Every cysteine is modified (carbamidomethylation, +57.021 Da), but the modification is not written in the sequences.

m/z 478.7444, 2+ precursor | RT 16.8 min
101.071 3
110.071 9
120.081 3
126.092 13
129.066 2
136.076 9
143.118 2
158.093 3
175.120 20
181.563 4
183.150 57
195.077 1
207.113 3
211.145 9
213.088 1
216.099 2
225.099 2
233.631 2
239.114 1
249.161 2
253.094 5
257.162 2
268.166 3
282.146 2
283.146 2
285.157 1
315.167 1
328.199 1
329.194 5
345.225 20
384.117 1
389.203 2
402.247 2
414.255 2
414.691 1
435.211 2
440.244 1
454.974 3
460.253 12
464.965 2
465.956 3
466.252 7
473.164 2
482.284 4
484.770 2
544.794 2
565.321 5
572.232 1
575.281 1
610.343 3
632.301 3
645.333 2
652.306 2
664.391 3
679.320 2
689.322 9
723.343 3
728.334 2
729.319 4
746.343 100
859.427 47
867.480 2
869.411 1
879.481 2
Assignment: PLGGGDDAVR
Chance of being right: 99%
Could also be: none found
Modified residues: none | Chemical formula: C39H65N13O15 | Theoretical neutral mass: 955.4723 Da | Matched intensity: 68% | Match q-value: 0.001 | Protein match: E3 ubiquitin-protein ligase TOM1 (TOM1, Q03280) | Protein positions: 1532-1541 | Taxon: Saccharomyces cerevisiae | Neutral mass: 955.474 Da
What each peak is: y1-NH3 at 158.09 | y1 at 175.12 | a2 at 183.15 | b2 at 211.15 | y2-NH3 at 257.16 | b3 at 268.17 | int LGGG at 285.16 | y3-NH3 at 328.20 | y3 at 345.23 | y4 at 460.25 | y5 at 575.28 | y6 at 632.30 | y7 at 689.32 | y8-H2O at 728.33 | y8-NH3 at 729.32 | y8 at 746.34 | y9 at 859.43

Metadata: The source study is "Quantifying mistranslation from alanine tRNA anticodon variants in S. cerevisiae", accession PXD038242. Sample species: Saccharomyces cerevisiae. Conditions of this sample: material: cells; medium: medium lacking leucine and uracil. The peptides come from proteins digested with trypsin. The instrument was Orbitrap Eclipse, and the fragmentation method was HCD.